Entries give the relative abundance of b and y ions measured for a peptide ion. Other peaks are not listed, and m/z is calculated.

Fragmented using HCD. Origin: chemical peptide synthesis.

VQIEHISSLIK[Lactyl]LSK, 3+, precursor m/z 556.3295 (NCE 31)
147.11	44	y1
228.13	100	b2
234.14	61	y2
274.18	5	y4^2
304.16	9	b5^2
330.72	4	y5^2
341.22	4	b3
347.23	38	y3
360.71	1	b6^2
387.26	1	y6^2
470.26	10	b4
504.28	1	b9^2
547.34	56	y4
599.36	29	y10^2
607.32	18	b5
660.43	34	y5
663.89	4	y11^2
720.43	16	y12^2
773.51	9	y6
784.46	2	y13^2
807.44	1	b7
860.55	19	y7
894.47	14	b8
947.58	62	y8
1007.55	2	b9
1060.66	17	y9
1120.64	3	b10
1197.72	4	y10
1326.76	3	y11

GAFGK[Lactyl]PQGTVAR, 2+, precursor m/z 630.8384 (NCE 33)
129.07	1	b2
175.12	3	y1
246.16	1	y2
276.13	4	b3
333.16	4	b4
345.22	1	y3
364.71	6	y7^2
446.27	1	y4
464.76	3	y8^2
503.29	5	y5
533.27	3	b5
728.40	100	y7
928.52	4	y8
985.54	14	y9

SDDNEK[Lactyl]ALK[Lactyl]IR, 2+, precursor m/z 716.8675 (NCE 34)
175.12	27	y1
203.07	14	b2
288.20	25	y2
318.09	9	b3
432.14	5	b4
436.78	1	y6^2
488.32	45	y3
561.18	12	b5
601.40	51	y4
672.44	100	y5
761.29	2	b6
832.33	2	b7
872.56	67	y6
945.42	2	b8
1001.60	25	y7
1115.64	11	y8
1145.53	1	b9
1230.67	7	y9
1345.70	1	y10

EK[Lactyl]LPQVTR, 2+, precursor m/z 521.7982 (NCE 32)
175.12	18	y1
252.15	3	y4^2
276.17	8	y2
300.68	28	y5^2
330.17	22	b2
357.22	4	y6^2
375.24	9	y3
443.25	4	b3
503.29	13	y4
600.35	100	y5
713.43	36	y6
913.55	1	y7

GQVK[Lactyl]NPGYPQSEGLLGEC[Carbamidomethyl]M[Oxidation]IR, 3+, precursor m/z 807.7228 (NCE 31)
175.12	73	y1
186.09	100	b2
285.16	30	b3
288.20	17	y2
377.20	2	b7^2
435.24	7	y3
447.71	5	y7^2
458.73	6	b8^2
485.27	27	b4
595.27	4	y4
599.31	34	b5
640.80	18	y11^2
704.83	9	y12^2
724.31	4	y5
764.38	15	b14^2
781.33	33	y6
834.89	2	y14^2
863.40	13	y15^2
911.93	4	y16^2
916.45	67	b8
1007.50	1	y8
1013.51	1	b9
1064.52	7	y9
1067.48	1	b19^2
1357.64	6	b12
1527.74	3	b14
1725.79	2	y15